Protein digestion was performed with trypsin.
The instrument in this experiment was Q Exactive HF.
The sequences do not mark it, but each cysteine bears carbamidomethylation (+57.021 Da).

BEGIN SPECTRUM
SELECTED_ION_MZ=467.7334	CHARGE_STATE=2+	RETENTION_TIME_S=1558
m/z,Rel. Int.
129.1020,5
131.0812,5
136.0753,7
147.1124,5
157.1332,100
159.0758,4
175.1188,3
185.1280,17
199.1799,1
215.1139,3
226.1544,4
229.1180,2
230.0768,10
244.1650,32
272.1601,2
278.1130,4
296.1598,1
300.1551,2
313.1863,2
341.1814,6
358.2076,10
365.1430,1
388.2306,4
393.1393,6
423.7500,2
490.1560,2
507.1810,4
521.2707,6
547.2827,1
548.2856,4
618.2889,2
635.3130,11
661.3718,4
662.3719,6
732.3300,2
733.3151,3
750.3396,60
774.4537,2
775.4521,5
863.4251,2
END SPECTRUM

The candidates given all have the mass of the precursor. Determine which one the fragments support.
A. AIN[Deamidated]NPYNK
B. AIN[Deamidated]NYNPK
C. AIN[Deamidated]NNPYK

Selected: B, AIN[Deamidated]NYNPK. Matched fragment ions of the b and y series: 7 for A, 9 for B and 7 for C.

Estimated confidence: very high, 99%
Identified fragments: [(147.1124, "y1"), (244.1650, "y2"), (358.2076, "y3"), (521.2707, "y4"), (635.3130, "y5"), (750.3396, "y6"), (863.4251, "y7"), (185.1280, "b2"), (300.1551, "b3"), (129.1020, "y1-H2O"), (226.1544, "y2-H2O"), (341.1814, "y3-NH3"), (618.2889, "y5-NH3"), (733.3151, "y6-NH3"), (157.1332, "a2"), (272.1601, "a3"), (229.1180, "internal IN[Deamidated]"), (230.0768, "internal N[Deamidated]N"), (278.1130, "internal NY"), (393.1393, "internal N[Deamidated]NY"), (507.1810, "internal N[Deamidated]NYN"), (136.0753, "imm Y")]